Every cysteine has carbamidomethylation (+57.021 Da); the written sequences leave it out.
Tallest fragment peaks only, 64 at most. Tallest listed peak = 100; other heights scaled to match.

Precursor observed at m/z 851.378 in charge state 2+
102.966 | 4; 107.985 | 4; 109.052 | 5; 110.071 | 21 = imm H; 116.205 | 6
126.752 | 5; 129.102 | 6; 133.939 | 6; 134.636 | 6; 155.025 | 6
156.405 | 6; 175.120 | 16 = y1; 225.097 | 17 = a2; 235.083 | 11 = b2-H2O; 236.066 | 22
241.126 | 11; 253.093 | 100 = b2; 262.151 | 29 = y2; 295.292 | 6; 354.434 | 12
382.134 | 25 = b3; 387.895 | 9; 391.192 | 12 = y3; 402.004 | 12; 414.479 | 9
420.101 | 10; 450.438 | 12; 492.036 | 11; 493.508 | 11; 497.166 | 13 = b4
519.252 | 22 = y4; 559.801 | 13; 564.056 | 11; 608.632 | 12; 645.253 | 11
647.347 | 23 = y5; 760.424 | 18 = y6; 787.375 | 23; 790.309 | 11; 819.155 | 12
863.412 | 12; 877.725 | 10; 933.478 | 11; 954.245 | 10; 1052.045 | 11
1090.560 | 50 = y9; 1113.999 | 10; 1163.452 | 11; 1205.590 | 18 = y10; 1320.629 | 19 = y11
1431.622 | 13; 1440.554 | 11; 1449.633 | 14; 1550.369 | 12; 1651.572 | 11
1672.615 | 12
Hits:
  DHEDDGCLLKQESR: 99%
PTMs: only the fixed ones; Monoisotopic mass: 1700.7424 Da; Bond coverage: 10 of 13

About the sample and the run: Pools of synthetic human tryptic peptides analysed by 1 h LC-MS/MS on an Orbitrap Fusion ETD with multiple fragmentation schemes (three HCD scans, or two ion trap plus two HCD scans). The data were collected using HCD fragmentation. No biological sample was used; the peptides were synthesised.